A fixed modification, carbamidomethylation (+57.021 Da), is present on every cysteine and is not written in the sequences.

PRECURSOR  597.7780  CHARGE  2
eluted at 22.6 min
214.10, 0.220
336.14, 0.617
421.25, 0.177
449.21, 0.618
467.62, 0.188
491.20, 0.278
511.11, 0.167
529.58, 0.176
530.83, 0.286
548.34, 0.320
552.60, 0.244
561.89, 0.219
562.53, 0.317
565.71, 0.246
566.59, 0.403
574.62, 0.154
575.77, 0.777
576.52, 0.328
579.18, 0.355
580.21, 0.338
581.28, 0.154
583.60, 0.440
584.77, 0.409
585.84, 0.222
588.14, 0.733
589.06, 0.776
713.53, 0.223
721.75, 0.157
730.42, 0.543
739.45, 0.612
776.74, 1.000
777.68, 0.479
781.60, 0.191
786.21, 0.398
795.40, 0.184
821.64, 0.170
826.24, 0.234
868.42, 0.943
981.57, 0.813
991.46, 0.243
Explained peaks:
m/z 579.18: y5
m/z 739.45: y6
m/z 868.42: y7
m/z 981.57: y8
m/z 491.20: y8^2+
m/z 548.34: y9^2+
m/z 214.10: b2
m/z 991.46: b8
m/z 713.53: b6-18
m/z 589.06: precursor-18^2+
Peptide matches:
1) VNIECDM[Oxidation]IGK	0.99
Molecular formula: C48H83N13O18S2
Calculated mass: 1193.5420 Da
Share of listed intensity explained: 31%
Backbone bonds with an ion: 6 of 9
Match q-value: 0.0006
Protein match: Riboflavin synthase (ribE, P16440)
Observed mass: 1193.541 Da
Residues the ladder does not order: D6-I8, G9-K10

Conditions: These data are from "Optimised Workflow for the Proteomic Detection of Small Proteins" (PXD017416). Taxon: Bacillus subtilis subsp. subtilis str. 168. It compares small protein enrichment on small-pore solid phase material, alternative proteases to trypsin (Lys-C, Arg-C, chymotrypsin) and a proteogenomic search database, and applies the protocol to cells grown under 14 conditions. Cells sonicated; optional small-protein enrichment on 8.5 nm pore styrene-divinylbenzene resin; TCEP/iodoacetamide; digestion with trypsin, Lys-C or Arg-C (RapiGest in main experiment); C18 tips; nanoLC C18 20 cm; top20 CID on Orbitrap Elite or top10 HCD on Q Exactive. Conditions of this sample: strain: 168 trp+; material: cells (intracellular proteins); extract: Lys-C digest; method: LTQ Orbitrap Elite, CID. Peptides were generated by digestion with trypsin. MS/MS fragmentation: CID. Fragments were measured at unit resolution, so match them within 0.5 m/z.